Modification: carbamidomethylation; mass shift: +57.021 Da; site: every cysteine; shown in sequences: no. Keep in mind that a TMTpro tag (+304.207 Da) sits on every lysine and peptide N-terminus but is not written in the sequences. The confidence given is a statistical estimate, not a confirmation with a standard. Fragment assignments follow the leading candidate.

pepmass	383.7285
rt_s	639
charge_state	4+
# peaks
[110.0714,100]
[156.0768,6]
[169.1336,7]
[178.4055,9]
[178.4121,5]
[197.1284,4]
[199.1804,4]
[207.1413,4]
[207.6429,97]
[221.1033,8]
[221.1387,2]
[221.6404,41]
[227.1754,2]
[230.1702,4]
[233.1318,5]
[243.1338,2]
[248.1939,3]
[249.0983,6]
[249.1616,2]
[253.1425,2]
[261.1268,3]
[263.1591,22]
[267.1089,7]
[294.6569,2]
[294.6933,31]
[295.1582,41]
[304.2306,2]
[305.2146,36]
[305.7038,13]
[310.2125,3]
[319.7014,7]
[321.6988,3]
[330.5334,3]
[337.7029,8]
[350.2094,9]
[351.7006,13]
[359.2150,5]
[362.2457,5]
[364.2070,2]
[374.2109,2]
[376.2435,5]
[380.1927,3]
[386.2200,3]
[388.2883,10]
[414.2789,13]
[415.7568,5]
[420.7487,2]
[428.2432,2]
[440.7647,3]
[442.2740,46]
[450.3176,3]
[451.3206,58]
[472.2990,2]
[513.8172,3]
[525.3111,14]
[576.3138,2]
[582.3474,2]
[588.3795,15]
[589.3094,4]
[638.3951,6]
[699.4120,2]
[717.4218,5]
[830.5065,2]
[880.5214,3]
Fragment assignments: {"Imm-H": 110.0714, "int(II-CO)": 199.1804, "b1²⁺": 221.6404, "int(II)": 227.1754, "int(M(+15.99)I-CO)": 233.1318, "int(IE)": 243.1338, "int(EH-H2O)": 249.0983, "int(M(+15.99)I)": 261.1268, "int(EH)": 267.1089, "y2²⁺": 294.6933, "b2²⁺": 295.1582, "intact tag": 305.2146, "y3-H2O²⁺": 350.2094, "b3²⁺": 351.7006, "y3²⁺": 359.2150, "int(M(+15.99)II)": 374.2109, "int(IEH)": 380.1927, "a1": 414.2789, "y4²⁺": 415.7568, "b1": 442.2740, "y1": 451.3206, "y5²⁺": 472.2990, "b2-CH4SO": 525.3111, "y2": 588.3795, "b2": 589.3094, "b3-CH4SO": 638.3951, "y3-H2O": 699.4120, "y3": 717.4218, "y4": 830.5065, "b5-CH4SO": 880.5214}
Possible identities:
#1 HM(+15.99)IIEHK (prob. 0.50)
#2 HM(+15.99)LLEHK (prob. 0.50)
The sequence fits with Ile and with Leu.

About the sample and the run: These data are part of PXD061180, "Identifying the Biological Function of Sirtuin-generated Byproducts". Organism: Homo sapiens. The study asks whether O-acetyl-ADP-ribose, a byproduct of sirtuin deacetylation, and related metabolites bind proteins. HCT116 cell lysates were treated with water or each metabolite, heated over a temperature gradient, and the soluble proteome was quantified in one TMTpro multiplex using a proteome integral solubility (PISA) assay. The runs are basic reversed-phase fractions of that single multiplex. The digestion used trypsin. The instrument in this experiment was Orbitrap Fusion Lumos; ions were fragmented by HCD.